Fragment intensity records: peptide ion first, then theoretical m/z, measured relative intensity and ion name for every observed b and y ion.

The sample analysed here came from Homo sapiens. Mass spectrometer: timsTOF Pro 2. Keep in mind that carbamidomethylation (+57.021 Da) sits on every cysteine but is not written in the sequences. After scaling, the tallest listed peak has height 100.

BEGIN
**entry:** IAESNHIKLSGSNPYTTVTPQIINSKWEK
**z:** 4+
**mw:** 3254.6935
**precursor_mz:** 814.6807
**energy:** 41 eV
      m/z intensità assegnazione
  1397.74     29.10     b26++
  1351.70     17.09       b13
  1343.73     19.27       y11
  1242.68     51.66       y10
  1237.65     24.37       b12
  1145.63     32.74        y9
  1120.07     33.45     b21++
  1093.60     12.00       b10
  1017.57      9.09        y8
  1007.52     94.53     b19++
   956.99     30.18     b18++
   953.01     24.73     y16++
   907.46     33.81     b17++
   904.49     58.54        y7
   904.48     45.83     y15++
   893.48     10.55        b8
   856.93     24.37     b16++
   822.95     37.45     y14++
   806.41     31.64     b15++
   791.40     20.73        y6
   772.43     42.55     y13++
   765.39     20.73        b7
   724.88     28.00     b14++
   721.90     36.01     y12++
   677.36     13.82        y5
   676.35     36.35     b13++
   672.37     21.46     y11++
   652.30     33.81        b6
   621.85    100.00     y10++
   619.33     36.72     b12++
   590.33     19.27        y4
   573.32     46.19      y9++
   547.30     24.73     b10++
   515.25     17.46        b5
   452.75     18.54      y7++
   314.17     30.54        b3
   276.16     35.28        y2
END

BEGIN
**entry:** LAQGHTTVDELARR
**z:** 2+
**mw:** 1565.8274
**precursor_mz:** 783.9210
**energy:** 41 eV
      m/z intensità assegnazione
  1392.72     16.38       b13
  1197.63     25.00       y10
  1060.57     31.88        y9
   923.46     47.41        b9
   858.48     34.47        y7
   644.38    100.00        y5
   515.34     77.59        y4
END

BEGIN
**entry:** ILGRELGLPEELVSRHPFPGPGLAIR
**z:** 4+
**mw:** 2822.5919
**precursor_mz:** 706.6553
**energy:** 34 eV
      m/z intensità assegnazione
  1320.75     22.17       b12
  1207.67     24.63       b11
  1176.64     20.20     b22++
  1099.61     27.59     b20++
  1078.63     33.50       b10
  1024.59      8.87       y10
  1022.57     42.85     b18++
   986.54     40.41     y18++
   938.02     54.69     y17++
   927.54     10.35        y9
   900.51     25.12     b16++
   873.49     44.82     y16++
   852.53     83.74        b8
   831.98     47.29     b15++
   808.97     36.94     y15++
   780.47     61.08        y8
   753.93     37.94     b14++
   752.43     37.43     y14++
   739.45     50.73        b7
   702.90    100.00     y13++
   683.42     39.89        y7
   682.42     26.61        b6
   660.88     38.92     b12++
   626.40     69.48        y6
   604.34     51.71     b11++
   529.35     38.92        y5
   512.80     49.76     y10++
   390.74     74.85      y8++
   370.23     54.20      b7++
END

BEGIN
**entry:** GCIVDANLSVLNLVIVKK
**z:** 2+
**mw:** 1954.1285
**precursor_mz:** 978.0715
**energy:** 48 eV
      m/z intensità assegnazione
  1625.00     49.17       y15
  1525.93     20.12       y14
  1468.78     34.64       b14
  1410.90     37.99       y13
  1369.71     37.99       b13
  1339.87     42.46       y12
  1225.82     31.27       y11
  1142.59     34.64       b11
  1112.74     58.64       y10
  1029.50     36.87       b10
  1025.71     24.02        y9
   930.43     39.67        b9
   926.64     41.33        y8
   843.40     62.55        b8
   813.56     39.11        y7
   730.32    100.00        b7
   699.51     27.93        y6
   616.28     44.70        b6
   586.43     82.67        y5
   545.24     29.61        b5
   487.36     46.92        y4
   430.21     68.70        b4
   374.28     45.80        y3
   331.14     95.51        b3
   275.21     46.92        y2
   218.06     46.36        b2
END

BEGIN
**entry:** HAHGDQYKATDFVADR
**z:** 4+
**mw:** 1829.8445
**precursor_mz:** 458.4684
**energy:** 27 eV
      m/z intensità assegnazione
  1224.54     57.71       b11
  1022.53     26.03        y9
  1008.46     34.16        b9
   894.43     60.99        y8
   823.39     30.08        y7
   809.33     49.58        b7
   722.35     48.78        y6
   686.31     82.91     b12++
   646.27     47.97        b6
   612.77     95.95     b11++
   607.32     37.40        y5
   518.21      8.13        b5
   504.74     87.79      b9++
   469.22     93.51      b8++
   460.25    100.00        y4
   361.18     78.03        y3
   346.16     47.97        b3
   290.15     21.14        y2
END

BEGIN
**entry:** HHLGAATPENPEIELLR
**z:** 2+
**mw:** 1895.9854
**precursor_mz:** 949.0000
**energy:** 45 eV
      m/z intensità assegnazione
  1622.87     50.00       y15
  1509.79     19.60       y14
  1381.73     51.95       y12
  1367.67     73.54       b13
  1310.70     54.88       y11
  1254.59     60.79       b12
  1209.65     60.79       y10
   983.55     70.61        y8
   688.35    100.00        b7
   587.30     49.02        b6
   516.27     76.46        b5
   388.21     52.93        b3
   275.13     30.40        b2
END

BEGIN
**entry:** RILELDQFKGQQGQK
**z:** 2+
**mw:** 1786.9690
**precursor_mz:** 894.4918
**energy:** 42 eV
      m/z intensità assegnazione
  1513.81     21.95       b13
  1276.66     40.23       y11
  1143.65     63.43        b9
  1048.55     80.47        y9
  1015.56     13.42        b8
   773.43     34.16        y7
   740.43     45.12        b6
   645.33     73.19        y6
   625.40     28.05        b5
   460.25     82.91        y4
   332.19    100.00        y3
END

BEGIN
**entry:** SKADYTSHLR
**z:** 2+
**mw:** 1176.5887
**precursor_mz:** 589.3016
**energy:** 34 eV
      m/z intensità assegnazione
  1003.48     27.61        b9
   962.47     73.88        y8
   891.43    100.00        y7
   890.40     41.80        b8
   776.40     40.31        y6
   753.34     33.59        b7
   613.34     69.38        y5
   512.29     26.86        y4
   425.26     49.24        y3
   402.20     63.43        b4
   288.20     68.65        y2
   287.17     55.96        b3
   216.13     52.25        b2
END

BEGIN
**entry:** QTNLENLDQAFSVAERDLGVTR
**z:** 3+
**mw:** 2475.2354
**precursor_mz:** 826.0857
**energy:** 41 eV
      m/z intensità assegnazione
  1174.60     12.15     y21++
  1124.07    100.00     y20++
  1067.05     32.25     y19++
  1010.51     59.33     y18++
   945.99     38.79     y17++
   928.44     39.72        b8
   888.97     44.85     y16++
   832.42     47.66     y15++
   816.47      8.41        y7
   813.41     26.17        b7
   774.91     40.65     y14++
   710.88     50.00     y13++
   675.36     24.77     y12++
   660.37     37.84        y6
   601.83     49.07     y11++
   586.28     37.84        b5
   558.31     49.07     y10++
   545.34     35.06        y5
   508.78     27.10      y9++
   473.26     27.56      y8++
   457.24     34.57        b4
   344.16     47.19        b3
END